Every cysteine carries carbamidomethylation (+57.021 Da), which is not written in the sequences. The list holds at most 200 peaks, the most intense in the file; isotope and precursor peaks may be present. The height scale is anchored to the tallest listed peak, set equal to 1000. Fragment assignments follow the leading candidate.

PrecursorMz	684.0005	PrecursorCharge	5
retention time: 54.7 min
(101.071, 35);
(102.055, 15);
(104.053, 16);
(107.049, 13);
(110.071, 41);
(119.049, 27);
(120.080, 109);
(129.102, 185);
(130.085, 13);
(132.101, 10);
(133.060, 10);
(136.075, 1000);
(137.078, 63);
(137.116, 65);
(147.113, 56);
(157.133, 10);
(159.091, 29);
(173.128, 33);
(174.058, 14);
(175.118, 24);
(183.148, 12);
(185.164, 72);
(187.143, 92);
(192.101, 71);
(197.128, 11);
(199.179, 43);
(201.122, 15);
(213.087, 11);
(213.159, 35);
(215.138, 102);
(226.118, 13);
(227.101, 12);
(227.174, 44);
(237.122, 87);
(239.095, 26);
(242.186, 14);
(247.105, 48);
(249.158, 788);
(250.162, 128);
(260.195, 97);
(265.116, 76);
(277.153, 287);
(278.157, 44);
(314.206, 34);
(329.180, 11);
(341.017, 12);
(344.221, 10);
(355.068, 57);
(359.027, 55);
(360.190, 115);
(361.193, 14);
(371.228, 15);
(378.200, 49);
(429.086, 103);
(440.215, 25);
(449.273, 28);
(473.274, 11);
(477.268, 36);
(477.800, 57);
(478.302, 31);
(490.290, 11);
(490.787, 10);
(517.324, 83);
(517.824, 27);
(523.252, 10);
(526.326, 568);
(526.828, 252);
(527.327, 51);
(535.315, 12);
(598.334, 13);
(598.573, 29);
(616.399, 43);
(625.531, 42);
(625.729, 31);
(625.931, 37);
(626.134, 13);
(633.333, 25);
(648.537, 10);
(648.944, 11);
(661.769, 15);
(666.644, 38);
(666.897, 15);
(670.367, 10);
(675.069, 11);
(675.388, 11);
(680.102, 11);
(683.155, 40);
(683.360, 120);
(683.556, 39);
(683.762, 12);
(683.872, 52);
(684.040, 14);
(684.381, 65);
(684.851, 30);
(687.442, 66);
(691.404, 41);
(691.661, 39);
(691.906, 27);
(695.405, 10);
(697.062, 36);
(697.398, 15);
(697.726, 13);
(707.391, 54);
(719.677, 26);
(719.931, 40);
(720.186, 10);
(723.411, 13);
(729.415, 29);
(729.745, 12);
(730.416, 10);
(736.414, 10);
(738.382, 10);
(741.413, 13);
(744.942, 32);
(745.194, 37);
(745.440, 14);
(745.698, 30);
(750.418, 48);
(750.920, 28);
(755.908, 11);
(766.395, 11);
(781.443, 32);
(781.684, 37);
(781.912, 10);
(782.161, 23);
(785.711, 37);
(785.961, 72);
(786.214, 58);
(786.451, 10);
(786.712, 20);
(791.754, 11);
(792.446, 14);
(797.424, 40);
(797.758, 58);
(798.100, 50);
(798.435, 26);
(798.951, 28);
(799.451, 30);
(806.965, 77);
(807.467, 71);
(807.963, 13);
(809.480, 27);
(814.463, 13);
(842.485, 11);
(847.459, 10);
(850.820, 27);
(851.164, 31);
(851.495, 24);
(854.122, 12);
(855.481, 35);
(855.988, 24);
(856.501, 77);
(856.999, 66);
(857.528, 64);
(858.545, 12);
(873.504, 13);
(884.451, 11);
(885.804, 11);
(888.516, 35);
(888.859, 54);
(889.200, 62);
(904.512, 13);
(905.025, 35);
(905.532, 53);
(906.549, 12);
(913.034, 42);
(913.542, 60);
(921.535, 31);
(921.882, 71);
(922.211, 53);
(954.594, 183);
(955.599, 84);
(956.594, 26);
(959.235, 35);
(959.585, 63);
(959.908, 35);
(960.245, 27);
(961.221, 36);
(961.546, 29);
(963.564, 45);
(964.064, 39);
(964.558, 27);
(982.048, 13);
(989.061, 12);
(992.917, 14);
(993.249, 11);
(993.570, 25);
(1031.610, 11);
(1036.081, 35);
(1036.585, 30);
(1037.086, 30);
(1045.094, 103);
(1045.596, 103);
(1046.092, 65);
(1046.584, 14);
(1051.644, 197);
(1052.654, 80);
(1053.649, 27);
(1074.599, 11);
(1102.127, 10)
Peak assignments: imm(Y) (136.08); a2 (249.16); y10(2+) (526.33); b2 (277.15); y10(2+) iso1 (526.83); y10 (1051.64); y1-18 (129.10); y9 (954.59); a2 iso1 (250.16); int. LYT-18 (360.19); int. TL (215.14); y2 (260.20); int. TL-28 (187.14); int. YT-28 (237.12); y9 iso1 (955.60); y10-18(2+) (517.32); y10 iso1 (1052.65); int. YT (265.12); int. LV-28 (185.16); y6 (687.44); y8 (857.53); imm(Y) iso1 (137.08); y9(2+) (477.80); y1 (147.11); y10(2+) iso2 (527.33); int. LYT (378.20); int. YT-18 (247.11); b2 iso1 (278.16); y5 (616.40); int. YTLV (477.27); int. LV (213.16); y24(3+) (888.52); imm(Q) (101.07); y26(3+) (959.24); int. TLV (314.21); int. SL-28 (173.13); y25(3+) (921.54); y9(2+) iso1 (478.30); y23(3+) (850.82); y10 iso2 (1053.65); y10-18(2+) iso1 (517.82); y9 iso2 (956.59); b3 (440.22); y3-18 (371.23); imm(E) (102.06); int. SL (201.12); y2-18 (242.19); int. LYT-18 iso1 (361.19); y27(3+) (992.92); y1-17 (130.09); y27(3+) iso1 (993.25); int. EKA (329.18); b18-17(2+) (1074.60); int. TL-18 (197.13); y6(2+) (344.22); b11(2+) (670.37); b4-18 (523.25)
Best hit: YLYTLVITDKEKAEKLKQSLPPGLAVKELK (prob. 90%)
Modified residues: none
Formula: C159H267N37O45

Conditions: The biological material was derived from Homo sapiens. Experimental condition: material: cell lysate; method: SILAC, Q Exactive; silac pair: MCF-10A vs MCF-7. Enzyme: trypsin. The fragments were produced by HCD.